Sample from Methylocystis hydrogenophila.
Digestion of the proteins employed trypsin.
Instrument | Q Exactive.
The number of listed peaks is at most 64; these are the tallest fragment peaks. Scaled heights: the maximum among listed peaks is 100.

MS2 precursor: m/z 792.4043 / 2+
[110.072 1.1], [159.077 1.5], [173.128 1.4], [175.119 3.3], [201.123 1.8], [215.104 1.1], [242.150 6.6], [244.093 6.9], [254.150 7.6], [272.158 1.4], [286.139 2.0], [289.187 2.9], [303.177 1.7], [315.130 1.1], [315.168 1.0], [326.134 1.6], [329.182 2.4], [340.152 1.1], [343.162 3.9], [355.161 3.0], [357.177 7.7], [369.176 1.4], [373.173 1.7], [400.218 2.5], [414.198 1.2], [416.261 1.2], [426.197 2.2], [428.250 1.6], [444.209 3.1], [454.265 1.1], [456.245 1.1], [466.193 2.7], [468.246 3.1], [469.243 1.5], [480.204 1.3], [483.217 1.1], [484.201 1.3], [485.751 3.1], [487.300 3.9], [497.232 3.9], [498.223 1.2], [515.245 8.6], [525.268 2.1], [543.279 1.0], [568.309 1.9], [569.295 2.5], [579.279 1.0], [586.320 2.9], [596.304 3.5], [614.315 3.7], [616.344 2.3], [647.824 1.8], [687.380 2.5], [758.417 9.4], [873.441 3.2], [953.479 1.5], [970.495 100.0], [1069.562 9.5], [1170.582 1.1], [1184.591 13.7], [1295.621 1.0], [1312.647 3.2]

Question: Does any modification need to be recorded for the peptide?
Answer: No reportable modification.

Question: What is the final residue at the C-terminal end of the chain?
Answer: It is arginine (R).

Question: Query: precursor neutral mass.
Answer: Subtract 1.00728 from the m/z and multiply the result by 2: 1582.794 Da.

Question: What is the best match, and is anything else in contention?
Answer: ASLQDVPDAAEALQR 99%

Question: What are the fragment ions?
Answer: 159.077 -> b2, 173.128 -> internal SL-CO, 175.119 -> y1, 201.123 -> internal SL, 215.104 -> internal DV, 242.150 -> internal LQ, 244.093 -> internal QD, 254.150 -> b3-H2O, 272.158 -> b3, 303.177 -> y2, 329.182 -> internal SLQ, 343.162 -> internal QDV, 355.161 -> internal PDAA, 357.177 -> internal LQD, 400.218 -> b4, 416.261 -> y3, 444.209 -> internal SLQD, 456.245 -> internal LQDV, 484.201 -> internal PDAAE, 485.751 -> y9 2+, 487.300 -> y4, 497.232 -> b5-H2O, 498.223 -> b5-NH3, 515.245 -> b5, 586.320 -> a6, 596.304 -> b6-H2O, 614.315 -> b6, 616.344 -> y5, 647.824 -> y12-H2O 2+, 687.380 -> y6, 758.417 -> y7, 873.441 -> y8, 970.495 -> y9, 1069.562 -> y10, 1184.591 -> y11, 1295.621 -> y12-NH3, 1312.647 -> y12

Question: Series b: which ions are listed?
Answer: b2, b3, b4, b5 and b6.